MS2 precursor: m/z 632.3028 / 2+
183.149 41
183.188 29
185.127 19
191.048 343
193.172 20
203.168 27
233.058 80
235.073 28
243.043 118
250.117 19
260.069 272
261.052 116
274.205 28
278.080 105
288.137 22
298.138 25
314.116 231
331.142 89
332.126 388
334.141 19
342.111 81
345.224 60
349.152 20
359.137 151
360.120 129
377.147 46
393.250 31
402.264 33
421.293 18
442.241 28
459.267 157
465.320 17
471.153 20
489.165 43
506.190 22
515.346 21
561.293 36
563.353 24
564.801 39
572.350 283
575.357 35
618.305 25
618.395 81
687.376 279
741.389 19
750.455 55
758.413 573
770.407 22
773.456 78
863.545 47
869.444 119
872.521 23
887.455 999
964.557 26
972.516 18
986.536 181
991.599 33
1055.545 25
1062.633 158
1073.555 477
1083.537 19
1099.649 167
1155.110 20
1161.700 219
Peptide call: [Carbamyl]-M[Oxidation]SVEADINGLR
How sure: very strong, 99%
Calculated monoisotopic mass: 1262.5925 Da
Precursor mass error: -1.1 ppm
Cleavages seen: 8 of 10
Residues whose order the peaks leave open: G9-R11
What each peak is: 191.048 is b1, 260.069 is b2-H2O, 278.080 is b2, 345.224 is y3, 349.152 is a3, 359.137 is b3-H2O, 377.147 is b3, 442.241 is y4-NH3, 459.267 is y4, 506.190 is b4, 572.350 is y5, 687.376 is y6, 741.389 is y7-NH3, 758.413 is y7, 869.444 is y8-H2O, 887.455 is y8, 1055.545 is y10-H2O, 1073.555 is y10

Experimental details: This sample is of Homo sapiens origin. Sample details: strain: BT-474; material: cultured breast cancer cells; extract: full proteome, hydrophilic strong anion exchange fractionation; fraction: 10. Digest: trypsin. The fragmentation method was HCD.